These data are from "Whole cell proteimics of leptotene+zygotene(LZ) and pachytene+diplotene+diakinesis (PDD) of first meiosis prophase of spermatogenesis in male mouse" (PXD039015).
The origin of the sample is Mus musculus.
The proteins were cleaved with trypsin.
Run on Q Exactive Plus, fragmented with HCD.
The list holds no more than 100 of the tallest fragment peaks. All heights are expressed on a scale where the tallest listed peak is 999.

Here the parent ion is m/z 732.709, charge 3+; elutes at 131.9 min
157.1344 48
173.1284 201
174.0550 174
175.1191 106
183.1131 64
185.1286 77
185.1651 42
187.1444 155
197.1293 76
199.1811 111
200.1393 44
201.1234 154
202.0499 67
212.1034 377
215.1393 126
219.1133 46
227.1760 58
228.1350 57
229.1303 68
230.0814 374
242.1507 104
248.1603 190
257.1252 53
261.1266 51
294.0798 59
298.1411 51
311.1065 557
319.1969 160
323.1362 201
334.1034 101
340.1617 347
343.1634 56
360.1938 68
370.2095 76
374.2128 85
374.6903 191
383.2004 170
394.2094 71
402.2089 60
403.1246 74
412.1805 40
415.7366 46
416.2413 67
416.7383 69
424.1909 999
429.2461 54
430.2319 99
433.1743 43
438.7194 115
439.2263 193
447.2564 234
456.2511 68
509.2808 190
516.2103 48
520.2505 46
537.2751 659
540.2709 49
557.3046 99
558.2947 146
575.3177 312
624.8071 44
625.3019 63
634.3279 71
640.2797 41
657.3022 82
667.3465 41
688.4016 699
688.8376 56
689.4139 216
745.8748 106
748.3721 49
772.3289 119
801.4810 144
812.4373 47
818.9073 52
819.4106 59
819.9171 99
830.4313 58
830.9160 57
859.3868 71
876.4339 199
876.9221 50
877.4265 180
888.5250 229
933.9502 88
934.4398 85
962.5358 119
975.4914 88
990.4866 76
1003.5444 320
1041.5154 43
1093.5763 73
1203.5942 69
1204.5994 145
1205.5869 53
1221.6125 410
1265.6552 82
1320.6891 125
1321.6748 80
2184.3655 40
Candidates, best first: {"YM(+15.99)LLPNQVW(+31.99)DSIIQQATK": "good"}
Modifications: oxidation on M2 and dioxidation on W9
Explained intensity: 64%
Backbone bonds with an ion: 15 of 17
Order not shown by the fragments: Y1-M2, T17-K18
Peaks accounted for: 424.1909 (b3), 688.4016 (y6), 537.2751 (b4), 311.1065 (b2), 1221.6125 (y10), 212.1034 (internal-PN), 340.1617 (internal-PNQ), 1003.5444 (y9), 575.3177 (y5), 447.2564 (y4), 888.5250 (y8), 173.1284 (internal-SI-CO), 876.4339 (b7), 248.1603 (y2), 509.2808 (a4), 319.1969 (y3), 201.1234 (internal-SI), 558.2947 (y5-NH3), 1204.5994 (y10-NH3), 801.4810 (y7), 1320.6891 (y11), 772.3289 (internal-PNQVW(+31.99)D), 199.1811 (internal-LL-CO), 242.1507 (internal-IQ), 334.1034 (internal-W(+31.99)D), 430.2319 (y4-NH3), 557.3046 (y5-H2O), 975.4914 (b8), 374.2128 (internal-M(+15.99)LL), 657.3022 (internal-PNQVW(+31.99)), 370.2095 (internal-IQQ), 634.3279 (b5), 1203.5942 (y10-H2O), 229.1303 (internal-QQ-CO), 360.1938 (b3-CH4SO), 183.1131 (internal-SI-H2O), 227.1760 (internal-LL), 830.4313 (y14++), 228.1350 (internal-QV), 429.2461 (y4-H2O), 257.1252 (internal-QQ), 261.1266 (internal-M(+15.99)L), 748.3721 (b6), 812.4373 (b7-CH4SO), 200.1393 (internal-QV-CO), 433.1743 (internal-VW(+31.99)D)